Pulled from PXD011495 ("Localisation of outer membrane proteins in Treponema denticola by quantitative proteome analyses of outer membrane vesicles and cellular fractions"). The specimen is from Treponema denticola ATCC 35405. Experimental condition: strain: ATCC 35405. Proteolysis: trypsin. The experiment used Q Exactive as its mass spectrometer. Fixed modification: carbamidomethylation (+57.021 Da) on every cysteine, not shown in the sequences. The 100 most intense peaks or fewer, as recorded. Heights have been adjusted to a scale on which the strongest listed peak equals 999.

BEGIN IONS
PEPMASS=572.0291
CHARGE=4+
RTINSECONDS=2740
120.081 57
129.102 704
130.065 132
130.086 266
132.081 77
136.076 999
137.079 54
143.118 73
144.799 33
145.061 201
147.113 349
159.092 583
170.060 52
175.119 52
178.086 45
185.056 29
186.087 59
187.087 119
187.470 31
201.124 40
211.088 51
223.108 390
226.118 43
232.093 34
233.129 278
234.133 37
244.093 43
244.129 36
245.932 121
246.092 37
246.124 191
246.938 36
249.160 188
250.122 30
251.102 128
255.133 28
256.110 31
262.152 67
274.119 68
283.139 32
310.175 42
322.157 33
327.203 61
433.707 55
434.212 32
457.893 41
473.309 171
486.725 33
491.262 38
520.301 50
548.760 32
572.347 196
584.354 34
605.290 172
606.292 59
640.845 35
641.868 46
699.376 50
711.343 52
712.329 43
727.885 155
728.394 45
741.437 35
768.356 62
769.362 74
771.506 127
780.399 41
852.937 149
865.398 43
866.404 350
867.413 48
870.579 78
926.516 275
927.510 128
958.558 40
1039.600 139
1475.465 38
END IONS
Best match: SGSWYSYGDDKIGQGRPNAVK
Assignment confidence: 0.99
Monoisotopic mass: 2284.0873 Da
Mass error: +0.0 ppm
Intensity explained: 57%
Cleavages seen: 11 of 20
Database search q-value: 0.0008
Protein match: Protein RecA (recA, P62221)
Position in protein: 300-320
Organism: Treponema denticola
Residues the ladder does not order: S1-G2, W4-Y5, S6-Y7, G13-Q14, G15-V20
Fragment ions:
147.113: y1
741.437: y7
926.516: y9
1039.600: y10
520.301: y10²⁺
584.354: y11²⁺
641.868: y12²⁺
699.376: y13²⁺
727.885: y14²⁺
852.937: y16²⁺
145.061: b2
232.093: b3
129.102: y1-H2O
130.086: y1-NH3
186.087: int GQ
223.108: int YS-CO
244.129: int DK
246.124: int SW-CO
251.102: int YS
256.110: int SW-H2O
274.119: int SW
283.139: int PNA
136.076: immonium Y
159.092: immonium W
137.079: immonium Y M+1